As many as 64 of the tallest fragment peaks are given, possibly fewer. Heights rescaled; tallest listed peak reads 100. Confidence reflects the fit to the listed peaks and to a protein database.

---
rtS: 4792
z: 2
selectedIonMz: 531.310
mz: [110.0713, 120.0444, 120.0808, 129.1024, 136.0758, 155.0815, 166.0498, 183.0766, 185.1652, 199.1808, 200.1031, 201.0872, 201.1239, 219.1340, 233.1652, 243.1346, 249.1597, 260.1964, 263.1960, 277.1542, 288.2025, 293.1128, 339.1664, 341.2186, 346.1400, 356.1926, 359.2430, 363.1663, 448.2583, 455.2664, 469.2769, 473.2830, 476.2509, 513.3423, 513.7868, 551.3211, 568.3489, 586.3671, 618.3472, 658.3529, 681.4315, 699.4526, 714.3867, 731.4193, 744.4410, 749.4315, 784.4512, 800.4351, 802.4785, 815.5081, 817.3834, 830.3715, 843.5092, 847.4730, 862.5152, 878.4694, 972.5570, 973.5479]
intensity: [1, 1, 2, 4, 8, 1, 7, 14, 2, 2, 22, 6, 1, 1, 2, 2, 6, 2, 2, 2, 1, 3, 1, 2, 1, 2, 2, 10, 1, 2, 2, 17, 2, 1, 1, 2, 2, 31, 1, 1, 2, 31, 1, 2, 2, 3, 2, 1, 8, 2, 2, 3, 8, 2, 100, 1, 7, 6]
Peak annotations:
- y2, 288.2025
- y3, 359.2430
- y4, 473.2830
- y5, 586.3671
- y6, 699.4526
- y7, 862.5152
- b2, 200.1031
- b3, 363.1663
- b4, 476.2509
- y8-17, 973.5479
- b2-17, 183.0766
- b3-17, 346.1400
- a4, 448.2583
- YL-28 internal, 249.1597
- YL internal, 277.1542
- LIN internal, 341.2186
- imm Y, 136.0758
Proposed peptide: AQYLINARL
Estimated confidence: confident
Intensity explained: 72% | Bond coverage: 6 of 8 | Residues the ladder does not order: A1-Q2, R8-L9

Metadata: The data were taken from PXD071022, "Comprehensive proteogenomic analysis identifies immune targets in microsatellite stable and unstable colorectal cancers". Sample: Homo sapiens. Sample conditions: material: primary tumor tissue (colon); clinical group: colorectal adenocarcinoma; extract: HLA class I peptides (W6/32 immunoprecipitation). No protease was used to prepare these peptides. Instrument of acquisition: Orbitrap Ascend.